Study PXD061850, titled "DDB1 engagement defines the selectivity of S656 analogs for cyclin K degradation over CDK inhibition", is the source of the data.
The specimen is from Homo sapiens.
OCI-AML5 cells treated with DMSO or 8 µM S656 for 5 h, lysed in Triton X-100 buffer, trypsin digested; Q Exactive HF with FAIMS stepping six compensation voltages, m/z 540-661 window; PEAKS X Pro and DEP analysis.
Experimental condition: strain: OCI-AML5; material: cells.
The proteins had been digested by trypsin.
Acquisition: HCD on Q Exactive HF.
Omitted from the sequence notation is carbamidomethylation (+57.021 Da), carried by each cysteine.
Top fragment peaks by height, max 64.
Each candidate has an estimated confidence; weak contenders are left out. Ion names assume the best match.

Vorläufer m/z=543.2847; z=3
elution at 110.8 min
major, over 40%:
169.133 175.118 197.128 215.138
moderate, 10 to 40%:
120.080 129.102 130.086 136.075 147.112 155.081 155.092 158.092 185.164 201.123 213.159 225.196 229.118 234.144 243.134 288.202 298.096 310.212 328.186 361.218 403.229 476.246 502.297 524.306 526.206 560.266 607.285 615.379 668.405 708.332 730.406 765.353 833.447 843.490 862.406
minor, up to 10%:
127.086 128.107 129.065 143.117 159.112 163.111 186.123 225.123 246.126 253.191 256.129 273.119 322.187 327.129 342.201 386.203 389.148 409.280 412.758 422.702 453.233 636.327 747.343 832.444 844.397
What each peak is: 175.118 = y1, 361.218 = y3, 476.246 = y4, 607.285 = y5, 708.332 = y6, 765.353 = y7, 862.406 = y8, 197.128 = b2, 310.212 = b3, 409.280 = b4, 524.306 = b5, 158.092 = y1-NH3, 747.343 = y7-H2O, 844.397 = y8-H2O, 422.702 = y8-H2O(2+), 169.133 = a2, 127.086 = PG-CO internal, 155.081 = PG internal, 185.164 = VL-CO internal, 201.123 = DL-CO internal, 213.159 = VL internal, 215.138 = LE-CO internal, 225.123 = LE-H2O internal, 229.118 = DL internal, 243.134 = LE internal, 256.129 = PGT internal, 328.186 = LVD internal
Putative peptide: (+26)-AVLVDLEPGTMDSVR (probable)
Precursor error: +2.2 ppm
Share of listed intensity explained: 58%
Backbone bonds with an ion: 11 of 14
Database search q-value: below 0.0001
Order taken from the database: A1-V2, L6-E7, S13-V14